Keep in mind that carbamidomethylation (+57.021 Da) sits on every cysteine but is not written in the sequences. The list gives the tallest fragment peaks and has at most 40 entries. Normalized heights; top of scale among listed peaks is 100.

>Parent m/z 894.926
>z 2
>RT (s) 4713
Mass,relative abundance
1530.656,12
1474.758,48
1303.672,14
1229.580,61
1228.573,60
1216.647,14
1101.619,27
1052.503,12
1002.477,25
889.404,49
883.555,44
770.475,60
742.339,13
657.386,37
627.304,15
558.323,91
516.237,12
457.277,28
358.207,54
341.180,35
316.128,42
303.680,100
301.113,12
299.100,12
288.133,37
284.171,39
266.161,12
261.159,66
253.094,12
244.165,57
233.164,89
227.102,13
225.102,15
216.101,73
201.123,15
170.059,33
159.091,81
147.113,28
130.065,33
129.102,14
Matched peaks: 147.113: y1 +K, 284.171: y2 +H, 627.304: y5 +DID, 742.339: y6 +D, 889.404: y7 +F, 1002.477: y8 +I, 1228.573: y10 +PE, 261.159: b2 +FL, 129.102: y1-H2O, 266.161: y2-H2O, 233.164: a2, 301.113: int ADN, 1229.580: y10 iso1
Sequence: FLADNPEIFDDIDHK, 0.99
Modifications: none
Elemental formula: C81H117N19O27
Calculated monoisotopic mass: 1787.8366 Da
Backbone bonds with an ion: 8 of 14
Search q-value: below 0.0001
From protein: Protein RecA (recA, P27624)
Organism: Streptococcus mutans
Stretches of unproven order: F1-L2, A3-N5, P6-E7, D11-D13

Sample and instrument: Species sampled: Streptococcus mutans serotype C. The digest was prepared with trypsin. Mass spectrometer used: Q Exactive HF.